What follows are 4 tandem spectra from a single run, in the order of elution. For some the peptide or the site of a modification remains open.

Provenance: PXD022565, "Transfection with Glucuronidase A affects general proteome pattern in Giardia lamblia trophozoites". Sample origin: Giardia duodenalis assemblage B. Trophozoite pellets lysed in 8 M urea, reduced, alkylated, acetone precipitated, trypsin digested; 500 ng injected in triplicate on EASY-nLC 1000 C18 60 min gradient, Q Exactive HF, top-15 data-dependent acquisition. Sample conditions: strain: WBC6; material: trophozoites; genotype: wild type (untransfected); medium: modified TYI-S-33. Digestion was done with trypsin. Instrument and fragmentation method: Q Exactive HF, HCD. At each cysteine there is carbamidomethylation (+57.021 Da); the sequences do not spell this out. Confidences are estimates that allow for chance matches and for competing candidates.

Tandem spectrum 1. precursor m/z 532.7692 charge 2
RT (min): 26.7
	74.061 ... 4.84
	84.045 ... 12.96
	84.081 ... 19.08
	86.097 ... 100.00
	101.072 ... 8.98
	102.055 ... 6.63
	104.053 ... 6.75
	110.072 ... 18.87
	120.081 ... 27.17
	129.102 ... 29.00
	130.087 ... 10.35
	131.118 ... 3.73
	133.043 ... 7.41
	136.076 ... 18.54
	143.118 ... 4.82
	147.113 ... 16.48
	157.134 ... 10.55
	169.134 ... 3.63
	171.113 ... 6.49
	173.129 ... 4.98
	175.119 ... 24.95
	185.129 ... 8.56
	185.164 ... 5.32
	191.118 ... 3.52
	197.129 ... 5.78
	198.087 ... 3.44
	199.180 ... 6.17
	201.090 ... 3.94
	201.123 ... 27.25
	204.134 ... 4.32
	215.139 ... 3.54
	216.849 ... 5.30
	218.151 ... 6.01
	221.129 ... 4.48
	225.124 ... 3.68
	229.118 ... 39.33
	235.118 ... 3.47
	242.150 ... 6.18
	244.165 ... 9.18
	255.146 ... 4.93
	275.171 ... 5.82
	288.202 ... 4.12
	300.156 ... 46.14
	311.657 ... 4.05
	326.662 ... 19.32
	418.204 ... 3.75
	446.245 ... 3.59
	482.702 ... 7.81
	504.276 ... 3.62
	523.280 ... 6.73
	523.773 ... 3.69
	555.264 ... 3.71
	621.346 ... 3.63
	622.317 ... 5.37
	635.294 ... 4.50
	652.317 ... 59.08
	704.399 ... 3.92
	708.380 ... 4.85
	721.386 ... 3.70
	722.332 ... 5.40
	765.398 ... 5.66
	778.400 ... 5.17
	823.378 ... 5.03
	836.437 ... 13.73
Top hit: GDIGVHYFR picked at isotope +1 0.55; else TVAADEM[+15.9949]IAK 0.05
More than one peptide fits the precursor and some of the fragments.
Observed mass: 1063.524 Da (M+1 peak)
Peak labels for the first candidate:
	74.061 ... 4.84 ?
	84.045 ... 12.96 ?
	84.081 ... 19.08 ?
	86.097 ... 100.00 Imm-L/I
	101.072 ... 8.98 ?
	102.055 ... 6.63 ?
	104.053 ... 6.75 ?
	110.072 ... 18.87 Imm-H
	120.081 ... 27.17 Imm-F
	129.102 ... 29.00 ?
	130.087 ... 10.35 ?
	131.118 ... 3.73 ?
	133.043 ... 7.41 ?
	136.076 ... 18.54 Imm-Y
	143.118 ... 4.82 ?
	147.113 ... 16.48 ?
	157.134 ... 10.55 ?
	169.134 ... 3.63 ?
	171.113 ... 6.49 ?
	173.129 ... 4.98 ?
	175.119 ... 24.95 y1
	185.129 ... 8.56 ?
	185.164 ... 5.32 ?
	191.118 ... 3.52 ?
	197.129 ... 5.78 ?
	198.087 ... 3.44 ?
	199.180 ... 6.17 ?
	201.090 ... 3.94 ?
	201.123 ... 27.25 ?
	204.134 ... 4.32 ?
	215.139 ... 3.54 ?
	216.849 ... 5.30 ?
	218.151 ... 6.01 ?
	221.129 ... 4.48 ?
	225.124 ... 3.68 ?
	229.118 ... 39.33 ?
	235.118 ... 3.47 ?
	242.150 ... 6.18 ?
	244.165 ... 9.18 ?
	255.146 ... 4.93 ?
	275.171 ... 5.82 ?
	288.202 ... 4.12 ?
	300.156 ... 46.14 ?
	311.657 ... 4.05 y4^2+
	326.662 ... 19.32 ?
	418.204 ... 3.75 ?
	446.245 ... 3.59 y7^2+
	482.702 ... 7.81 ?
	504.276 ... 3.62 ?
	523.280 ... 6.73 ?
	523.773 ... 3.69 ?
	555.264 ... 3.71 ?
	621.346 ... 3.63 ?
	622.317 ... 5.37 y4
	635.294 ... 4.50 ?
	652.317 ... 59.08 ?
	704.399 ... 3.92 ?
	708.380 ... 4.85 ?
	721.386 ... 3.70 y5
	722.332 ... 5.40 ?
	765.398 ... 5.66 ?
	778.400 ... 5.17 y6
	823.378 ... 5.03 ?
	836.437 ... 13.73 ?

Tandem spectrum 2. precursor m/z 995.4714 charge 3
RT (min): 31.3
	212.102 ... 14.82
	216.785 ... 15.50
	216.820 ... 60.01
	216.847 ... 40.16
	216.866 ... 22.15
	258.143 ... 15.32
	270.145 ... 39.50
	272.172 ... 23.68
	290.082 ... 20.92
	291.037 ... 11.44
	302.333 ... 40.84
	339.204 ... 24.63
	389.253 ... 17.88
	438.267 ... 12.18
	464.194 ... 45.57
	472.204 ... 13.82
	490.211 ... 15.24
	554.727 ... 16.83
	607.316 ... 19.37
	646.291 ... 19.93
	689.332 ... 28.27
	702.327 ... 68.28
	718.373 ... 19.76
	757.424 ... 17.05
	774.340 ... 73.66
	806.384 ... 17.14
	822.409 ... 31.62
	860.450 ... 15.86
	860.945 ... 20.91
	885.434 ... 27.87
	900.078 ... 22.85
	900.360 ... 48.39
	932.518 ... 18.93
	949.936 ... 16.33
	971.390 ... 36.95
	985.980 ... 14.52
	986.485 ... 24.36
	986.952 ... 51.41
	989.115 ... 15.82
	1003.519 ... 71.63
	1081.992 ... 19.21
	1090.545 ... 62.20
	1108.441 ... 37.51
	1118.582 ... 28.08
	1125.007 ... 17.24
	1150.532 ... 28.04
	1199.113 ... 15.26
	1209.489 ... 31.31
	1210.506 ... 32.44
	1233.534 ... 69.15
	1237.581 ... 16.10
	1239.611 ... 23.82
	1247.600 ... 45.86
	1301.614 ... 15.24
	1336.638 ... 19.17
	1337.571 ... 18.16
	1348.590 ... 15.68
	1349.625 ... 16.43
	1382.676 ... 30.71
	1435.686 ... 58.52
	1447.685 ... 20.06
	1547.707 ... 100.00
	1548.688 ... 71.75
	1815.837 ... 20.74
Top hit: LATPNTHSPCASVVPLQTHASYADCER picked at isotope +2 0.90
Calculated mass: 2981.3760 Da; Bond coverage: 11 of 26; Observed mass: 2983.392 Da (M+2 peak)
Peak labels:
	212.102 ... 14.82 ?
	216.785 ... 15.50 ?
	216.820 ... 60.01 ?
	216.847 ... 40.16 ?
	216.866 ... 22.15 ?
	258.143 ... 15.32 ASV internal
	270.145 ... 39.50 ATP internal
	272.172 ... 23.68 ?
	290.082 ... 20.92 ?
	291.037 ... 11.44 ?
	302.333 ... 40.84 ?
	339.204 ... 24.63 PLQ internal
	389.253 ... 17.88 ?
	438.267 ... 12.18 ?
	464.194 ... 45.57 y3
	472.204 ... 13.82 ?
	490.211 ... 15.24 ?
	554.727 ... 16.83 y9^2+
	607.316 ... 19.37 ?
	646.291 ... 19.93 ?
	689.332 ... 28.27 ?
	702.327 ... 68.28 ?
	718.373 ... 19.76 ?
	757.424 ... 17.05 ?
	774.340 ... 73.66 y13^2+
	806.384 ... 17.14 ?
	822.409 ... 31.62 b8
	860.450 ... 15.86 ?
	860.945 ... 20.91 ?
	885.434 ... 27.87 ?
	900.078 ... 22.85 ?
	900.360 ... 48.39 y7
	932.518 ... 18.93 ?
	949.936 ... 16.33 ?
	971.390 ... 36.95 y8
	985.980 ... 14.52 ?
	986.485 ... 24.36 ?
	986.952 ... 51.41 ?
	989.115 ... 15.82 prec-NH3^3+
	1003.519 ... 71.63 ?
	1081.992 ... 19.21 ?
	1090.545 ... 62.20 ?
	1108.441 ... 37.51 y9
	1118.582 ... 28.08 ?
	1125.007 ... 17.24 ?
	1150.532 ... 28.04 b11
	1199.113 ... 15.26 ?
	1209.489 ... 31.31 y10
	1210.506 ... 32.44 ?
	1233.534 ... 69.15 ?
	1237.581 ... 16.10 b12
	1239.611 ... 23.82 ?
	1247.600 ... 45.86 ?
	1301.614 ... 15.24 ?
	1336.638 ... 19.17 b13
	1337.571 ... 18.16 y11
	1348.590 ... 15.68 ?
	1349.625 ... 16.43 ?
	1382.676 ... 30.71 ?
	1435.686 ... 58.52 b14
	1447.685 ... 20.06 ?
	1547.707 ... 100.00 y13
	1548.688 ... 71.75 ?
	1815.837 ... 20.74 y16-NH3

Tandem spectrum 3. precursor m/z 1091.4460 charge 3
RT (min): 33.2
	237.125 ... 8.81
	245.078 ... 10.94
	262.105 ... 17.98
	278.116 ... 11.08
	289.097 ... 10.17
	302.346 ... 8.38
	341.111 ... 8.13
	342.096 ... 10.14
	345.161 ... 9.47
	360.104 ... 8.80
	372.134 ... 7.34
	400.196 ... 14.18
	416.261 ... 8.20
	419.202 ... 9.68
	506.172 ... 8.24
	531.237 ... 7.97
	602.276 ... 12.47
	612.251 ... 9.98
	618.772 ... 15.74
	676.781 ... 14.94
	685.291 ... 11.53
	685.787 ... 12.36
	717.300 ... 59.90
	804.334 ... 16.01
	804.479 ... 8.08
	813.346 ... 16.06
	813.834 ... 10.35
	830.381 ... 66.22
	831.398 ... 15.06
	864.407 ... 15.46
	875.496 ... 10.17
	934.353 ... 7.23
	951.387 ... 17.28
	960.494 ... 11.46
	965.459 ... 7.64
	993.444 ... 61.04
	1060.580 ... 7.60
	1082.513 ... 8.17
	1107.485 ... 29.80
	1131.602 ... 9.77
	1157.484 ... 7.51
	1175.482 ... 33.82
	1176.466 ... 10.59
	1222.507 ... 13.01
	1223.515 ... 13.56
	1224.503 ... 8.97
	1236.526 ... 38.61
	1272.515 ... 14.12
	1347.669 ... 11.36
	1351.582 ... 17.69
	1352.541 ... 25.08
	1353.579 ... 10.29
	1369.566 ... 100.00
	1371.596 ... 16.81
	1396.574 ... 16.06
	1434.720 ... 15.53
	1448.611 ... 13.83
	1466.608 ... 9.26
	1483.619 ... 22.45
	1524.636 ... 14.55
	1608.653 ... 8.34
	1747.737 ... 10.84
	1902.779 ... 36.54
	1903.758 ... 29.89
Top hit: RQDMADIYNECQTYNPPHSPQGYEDNE picked at isotope +1 0.60; else RQDMADIYNECQ[+0.9840]TYNPPHSPQGYEDNE 0.35; else RQDMADIYNECQTYN[+0.9840]PPHSPQGYEDNE 0.05
The extra dalton could be deamidation or an isotope peak.
Observed mass: 3271.316 Da (M+1 peak)
Peak labels for the first candidate:
	237.125 ... 8.81 ?
	245.078 ... 10.94 y2-NH3
	262.105 ... 17.98 y2
	278.116 ... 11.08 YN internal
	289.097 ... 10.17 CQ internal
	302.346 ... 8.38 ?
	341.111 ... 8.13 ?
	342.096 ... 10.14 ?
	345.161 ... 9.47 ?
	360.104 ... 8.80 y3-NH3
	372.134 ... 7.34 ?
	400.196 ... 14.18 b3
	416.261 ... 8.20 ?
	419.202 ... 9.68 ?
	506.172 ... 8.24 y4
	531.237 ... 7.97 b4
	602.276 ... 12.47 b5
	612.251 ... 9.98 ?
	618.772 ... 15.74 b10^2+
	676.781 ... 14.94 y12-NH3^2+
	685.291 ... 11.53 y12^2+
	685.787 ... 12.36 y12^2+ isotope
	717.300 ... 59.90 b6
	804.334 ... 16.01 b13-H2O^2+
	804.479 ... 8.08 ?
	813.346 ... 16.06 b13^2+
	813.834 ... 10.35 ?
	830.381 ... 66.22 b7
	831.398 ... 15.06 ?
	864.407 ... 15.46 ?
	875.496 ... 10.17 ?
	934.353 ... 7.23 y8-NH3
	951.387 ... 17.28 y8
	960.494 ... 11.46 ?
	965.459 ... 7.64 a8
	993.444 ... 61.04 b8
	1060.580 ... 7.60 ?
	1082.513 ... 8.17 ?
	1107.485 ... 29.80 b9
	1131.602 ... 9.77 ?
	1157.484 ... 7.51 ?
	1175.482 ... 33.82 y10
	1176.466 ... 10.59 ?
	1222.507 ... 13.01 ?
	1223.515 ... 13.56 ?
	1224.503 ... 8.97 ?
	1236.526 ... 38.61 b10
	1272.515 ... 14.12 y11
	1347.669 ... 11.36 ?
	1351.582 ... 17.69 y12-H2O
	1352.541 ... 25.08 y12-NH3
	1353.579 ... 10.29 ?
	1369.566 ... 100.00 y12
	1371.596 ... 16.81 ?
	1396.574 ... 16.06 b11
	1434.720 ... 15.53 ?
	1448.611 ... 13.83 ?
	1466.608 ... 9.26 y13-NH3
	1483.619 ... 22.45 y13
	1524.636 ... 14.55 b12
	1608.653 ... 8.34 b13-NH3
	1747.737 ... 10.84 y15
	1902.779 ... 36.54 b15
	1903.758 ... 29.89 ?

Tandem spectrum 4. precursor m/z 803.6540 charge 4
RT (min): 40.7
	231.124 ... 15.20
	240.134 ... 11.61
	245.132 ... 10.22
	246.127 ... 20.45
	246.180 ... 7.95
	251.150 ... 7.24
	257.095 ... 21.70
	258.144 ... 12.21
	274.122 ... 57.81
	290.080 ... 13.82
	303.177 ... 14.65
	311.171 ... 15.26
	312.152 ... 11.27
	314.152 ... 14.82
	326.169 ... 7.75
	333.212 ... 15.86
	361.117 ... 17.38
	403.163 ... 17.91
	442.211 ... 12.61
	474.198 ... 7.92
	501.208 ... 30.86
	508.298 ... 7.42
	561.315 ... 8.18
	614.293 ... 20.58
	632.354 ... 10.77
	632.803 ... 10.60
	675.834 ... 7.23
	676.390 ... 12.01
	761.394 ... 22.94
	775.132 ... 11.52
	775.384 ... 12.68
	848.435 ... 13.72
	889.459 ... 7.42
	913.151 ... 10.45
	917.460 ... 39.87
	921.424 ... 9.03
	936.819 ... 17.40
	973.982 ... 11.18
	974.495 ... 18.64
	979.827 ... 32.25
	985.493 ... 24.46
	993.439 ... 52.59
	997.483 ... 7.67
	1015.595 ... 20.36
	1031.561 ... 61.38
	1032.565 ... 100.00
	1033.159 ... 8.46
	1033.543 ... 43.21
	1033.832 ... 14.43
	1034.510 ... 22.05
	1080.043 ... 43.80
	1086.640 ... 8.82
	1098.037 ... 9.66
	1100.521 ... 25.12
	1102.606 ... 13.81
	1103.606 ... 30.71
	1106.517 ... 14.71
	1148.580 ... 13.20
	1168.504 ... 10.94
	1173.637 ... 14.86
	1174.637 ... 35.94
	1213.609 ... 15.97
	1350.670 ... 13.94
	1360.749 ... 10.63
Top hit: LCEAALEKHPDIPICIHLDHGDTLESVK picked at isotope +1 0.99
Calculated mass: 3209.5849 Da; Bond coverage: 17 of 27; Observed mass: 3210.587 Da (M+1 peak)
Peak labels:
	231.124 ... 15.20 ?
	240.134 ... 11.61 ?
	245.132 ... 10.22 ?
	246.127 ... 20.45 a2
	246.180 ... 7.95 y2
	251.150 ... 7.24 ?
	257.095 ... 21.70 ?
	258.144 ... 12.21 ?
	274.122 ... 57.81 b2
	290.080 ... 13.82 ?
	303.177 ... 14.65 ?
	311.171 ... 15.26 ?
	312.152 ... 11.27 ?
	314.152 ... 14.82 ?
	326.169 ... 7.75 PDI internal
	333.212 ... 15.86 y3
	361.117 ... 17.38 CEA internal
	403.163 ... 17.91 b3
	442.211 ... 12.61 ?
	474.198 ... 7.92 b4
	501.208 ... 30.86 ?
	508.298 ... 7.42 ?
	561.315 ... 8.18 ?
	614.293 ... 20.58 ?
	632.354 ... 10.77 ?
	632.803 ... 10.60 b11^2+
	675.834 ... 7.23 y12^2+
	676.390 ... 12.01 y6
	761.394 ... 22.94 ?
	775.132 ... 11.52 y27^4+
	775.384 ... 12.68 y27^4+ isotope
	848.435 ... 13.72 y8
	889.459 ... 7.42 y23^3+
	913.151 ... 10.45 y24^3+
	917.460 ... 39.87 y16^2+
	921.424 ... 9.03 ?
	936.819 ... 17.40 y25^3+
	973.982 ... 11.18 ?
	974.495 ... 18.64 ?
	979.827 ... 32.25 y26^3+
	985.493 ... 24.46 y9
	993.439 ... 52.59 ?
	997.483 ... 7.67 ?
	1015.595 ... 20.36 ?
	1031.561 ... 61.38 ?
	1032.565 ... 100.00 ?
	1033.159 ... 8.46 y27^3+
	1033.543 ... 43.21 ?
	1033.832 ... 14.43 ?
	1034.510 ... 22.05 b9-H2O
	1080.043 ... 43.80 y19^2+
	1086.640 ... 8.82 ?
	1098.037 ... 9.66 ?
	1100.521 ... 25.12 y10
	1102.606 ... 13.81 ?
	1103.606 ... 30.71 ?
	1106.517 ... 14.71 ?
	1148.580 ... 13.20 y20^2+
	1168.504 ... 10.94 ?
	1173.637 ... 14.86 ?
	1174.637 ... 35.94 ?
	1213.609 ... 15.97 y11
	1350.670 ... 13.94 y12
	1360.749 ... 10.63 ?